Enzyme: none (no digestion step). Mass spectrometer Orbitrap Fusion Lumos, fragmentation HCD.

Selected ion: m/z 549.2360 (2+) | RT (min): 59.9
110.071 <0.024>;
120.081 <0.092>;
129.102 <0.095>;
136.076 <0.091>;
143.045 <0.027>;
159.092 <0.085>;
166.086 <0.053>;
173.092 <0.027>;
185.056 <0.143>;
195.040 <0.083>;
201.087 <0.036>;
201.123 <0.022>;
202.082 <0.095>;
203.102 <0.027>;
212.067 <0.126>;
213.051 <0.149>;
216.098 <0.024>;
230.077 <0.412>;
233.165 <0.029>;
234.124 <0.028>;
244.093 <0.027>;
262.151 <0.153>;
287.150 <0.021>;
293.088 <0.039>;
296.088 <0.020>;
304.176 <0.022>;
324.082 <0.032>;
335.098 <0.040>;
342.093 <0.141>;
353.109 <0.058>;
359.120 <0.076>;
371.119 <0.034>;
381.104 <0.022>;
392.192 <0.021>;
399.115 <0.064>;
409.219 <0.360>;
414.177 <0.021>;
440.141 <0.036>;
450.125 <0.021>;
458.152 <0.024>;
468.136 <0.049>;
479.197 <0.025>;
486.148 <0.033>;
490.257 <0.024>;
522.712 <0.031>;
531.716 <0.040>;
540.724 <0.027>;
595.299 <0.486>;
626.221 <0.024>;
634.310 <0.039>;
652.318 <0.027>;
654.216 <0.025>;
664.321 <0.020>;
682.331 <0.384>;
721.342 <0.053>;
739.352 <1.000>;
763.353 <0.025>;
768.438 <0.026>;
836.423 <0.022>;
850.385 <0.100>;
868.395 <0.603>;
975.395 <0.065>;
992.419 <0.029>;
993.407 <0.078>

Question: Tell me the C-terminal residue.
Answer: Serine, S.

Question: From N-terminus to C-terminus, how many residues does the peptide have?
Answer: It contains 9 residues.

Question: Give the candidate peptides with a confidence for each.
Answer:
- DNEGSWFRS (prob. 99%)

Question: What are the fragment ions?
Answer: 739.352 (y6+) | 868.395 (y7+) | 595.299 (y4+) | 230.077 (b2+) | 682.331 (y5+) | 409.219 (y3+) | 262.151 (y2+) | 213.051 (b2-NH3+) | 342.093 (b3-NH3+) | 212.067 (b2-H2O+) | 850.385 (y7-H2O+) | 202.082 (a2+) | 120.081 (immonium F) | 159.092 (immonium W) | 359.120 (b3+) | 975.395 (b8-NH3+) | 399.115 (b4-NH3+) | 721.342 (y6-H2O+) | 486.148 (b5-NH3+) | 992.419 (b8+) | 540.724 (parent-NH3++) | 244.093 (int(NE)) | 490.257 (int(WFR)) | 216.098 (int(NE-CO)) | 304.176 (int(FR)) | 392.192 (y3-NH3+) | 664.321 (y5-H2O+)

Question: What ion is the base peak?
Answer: What appears at m/z 739.352 is y6+, namely the last 6 residues (GSWFRS), charge 1+.